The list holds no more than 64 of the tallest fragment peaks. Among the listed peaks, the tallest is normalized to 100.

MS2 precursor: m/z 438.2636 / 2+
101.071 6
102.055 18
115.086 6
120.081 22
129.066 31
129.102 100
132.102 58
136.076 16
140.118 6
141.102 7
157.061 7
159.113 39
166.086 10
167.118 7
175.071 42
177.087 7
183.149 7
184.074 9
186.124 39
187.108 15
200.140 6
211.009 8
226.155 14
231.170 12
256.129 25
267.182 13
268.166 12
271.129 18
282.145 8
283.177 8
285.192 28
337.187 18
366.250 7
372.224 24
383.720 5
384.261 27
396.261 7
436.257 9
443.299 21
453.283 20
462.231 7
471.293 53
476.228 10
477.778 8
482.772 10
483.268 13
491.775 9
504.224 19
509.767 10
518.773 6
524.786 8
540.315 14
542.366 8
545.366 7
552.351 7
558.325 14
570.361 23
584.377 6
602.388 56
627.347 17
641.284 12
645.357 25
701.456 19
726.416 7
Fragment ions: 132.102 [y1]; 231.170 [y2]; 545.366 [y5]; 602.388 [y6]; 701.456 [y7]; 175.071 [b2]; 558.325 [b6]; 645.357 [b7]; 584.377 [y6-H2O]; 157.061 [b2-H2O]; 256.129 [b3-H2O]; 540.315 [b6-H2O]; 627.347 [b7-H2O]; 726.416 [b8-H2O]; 285.192 [int VGK]; 372.224 [int SVGK]; 384.261 [int VGKV]
Rank 1: SSVGKVSVL
Certainty: confident, 99%
Formula: C38H70N10O13
Intensity explained: 35%
Bonds covered: 6 of 8
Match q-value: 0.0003
Protein match: Elongator complex protein 5 (ELP5, Q8TE02)
Measured neutral mass: 874.513 Da
Order taken from the database: K5-V6

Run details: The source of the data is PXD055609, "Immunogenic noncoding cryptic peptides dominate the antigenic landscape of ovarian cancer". The sample was sourced from Homo sapiens. The study asks whether HLA class I presents immunogenic cryptic peptides from noncoding genomic regions in ovarian cancer. HLA-I immunopeptidomics combined with RNA sequencing was applied to five metastatic ovarian tumors, and prioritized cryptic peptides were tested for stimulation of autologous CD8+ T cells. Sample details: clinical group: metastatic ovarian cancer; extract: HLA class I immunopeptidome. No protease digestion was performed before the peptides were measured. Data were collected with HCD fragmentation on Orbitrap Eclipse.